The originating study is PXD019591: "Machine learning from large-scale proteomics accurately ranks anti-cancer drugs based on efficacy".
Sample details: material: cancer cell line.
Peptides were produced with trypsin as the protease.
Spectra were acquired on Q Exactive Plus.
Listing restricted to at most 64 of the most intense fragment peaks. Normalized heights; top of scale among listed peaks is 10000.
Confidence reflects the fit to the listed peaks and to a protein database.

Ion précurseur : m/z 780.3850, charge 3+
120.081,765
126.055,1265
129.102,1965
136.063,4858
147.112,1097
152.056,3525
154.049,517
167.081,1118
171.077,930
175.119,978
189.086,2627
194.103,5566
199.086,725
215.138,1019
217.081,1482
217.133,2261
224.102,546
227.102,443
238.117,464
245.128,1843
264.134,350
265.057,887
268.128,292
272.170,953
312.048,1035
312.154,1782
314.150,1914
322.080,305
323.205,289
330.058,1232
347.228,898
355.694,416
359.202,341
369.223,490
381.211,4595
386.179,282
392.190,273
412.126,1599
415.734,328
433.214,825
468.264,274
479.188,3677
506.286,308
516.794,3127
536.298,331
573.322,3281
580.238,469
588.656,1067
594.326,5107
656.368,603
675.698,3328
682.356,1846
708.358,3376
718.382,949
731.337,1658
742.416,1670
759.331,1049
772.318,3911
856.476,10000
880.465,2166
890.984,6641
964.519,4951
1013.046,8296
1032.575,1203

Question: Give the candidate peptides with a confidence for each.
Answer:
  SEPFS[+79.9663]PSLRPEPPKHPESIK (0.99)

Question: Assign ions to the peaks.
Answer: imm(F) = 120.081; y1-18 = 129.102; y1 = 147.112; a2 = 189.086; b2 = 217.081; internal PPK = 323.205; y3 = 347.228; y6^2 = 355.694; internal PFS[+79.9663] = 412.126; y8^2 = 468.264; y9^2 = 516.794; y5 = 573.322; y18^3 = 708.358; y15^2 = 856.476; y16-98^2 = 890.984; y17-98^2 = 964.519; y18-98^2 = 1013.046; y9 = 1032.575